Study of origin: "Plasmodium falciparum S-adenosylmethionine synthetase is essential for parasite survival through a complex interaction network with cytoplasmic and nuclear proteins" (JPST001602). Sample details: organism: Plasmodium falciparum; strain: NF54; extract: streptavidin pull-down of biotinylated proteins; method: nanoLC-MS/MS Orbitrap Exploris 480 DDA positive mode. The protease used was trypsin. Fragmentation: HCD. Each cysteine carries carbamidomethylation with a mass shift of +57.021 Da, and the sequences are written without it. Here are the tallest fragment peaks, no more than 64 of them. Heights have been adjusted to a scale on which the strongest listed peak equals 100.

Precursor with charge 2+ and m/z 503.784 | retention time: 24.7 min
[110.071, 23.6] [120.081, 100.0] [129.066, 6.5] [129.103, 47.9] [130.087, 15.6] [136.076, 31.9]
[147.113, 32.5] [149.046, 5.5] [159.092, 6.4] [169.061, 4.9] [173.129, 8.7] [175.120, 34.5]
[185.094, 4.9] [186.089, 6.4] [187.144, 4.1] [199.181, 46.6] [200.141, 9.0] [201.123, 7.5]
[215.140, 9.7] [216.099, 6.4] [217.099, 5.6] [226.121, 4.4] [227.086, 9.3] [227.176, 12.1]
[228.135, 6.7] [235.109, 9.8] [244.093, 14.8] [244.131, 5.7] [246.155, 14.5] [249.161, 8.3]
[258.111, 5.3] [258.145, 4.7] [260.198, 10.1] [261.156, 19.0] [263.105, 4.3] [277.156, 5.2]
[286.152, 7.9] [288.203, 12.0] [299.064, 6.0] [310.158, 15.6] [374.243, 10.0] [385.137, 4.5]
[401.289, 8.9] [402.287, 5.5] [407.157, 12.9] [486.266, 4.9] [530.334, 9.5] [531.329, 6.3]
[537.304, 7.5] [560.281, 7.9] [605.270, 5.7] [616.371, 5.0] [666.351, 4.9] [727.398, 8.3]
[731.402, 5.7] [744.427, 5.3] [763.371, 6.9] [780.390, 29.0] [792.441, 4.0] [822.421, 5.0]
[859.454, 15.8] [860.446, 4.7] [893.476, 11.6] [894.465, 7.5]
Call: LLNEYLNK
How sure: 0.99
Modified residues: none; Chemical formula: C46H75N11O14; Monoisotopic mass: 1005.5495 Da; Bonds covered: 7 of 7; Neutral mass: 1005.553 Da; Order taken from the database: none
Peaks accounted for:
129.103 y1-H2O
130.087 y1-NH3
136.076 imm Y
147.113 y1
199.181 a2
227.176 b2
244.131 y2-NH3
261.156 y2
374.243 y3
407.157 internal NEY
537.304 y4
666.351 y5
763.371 y6-NH3
780.390 y6
860.446 b7
893.476 y7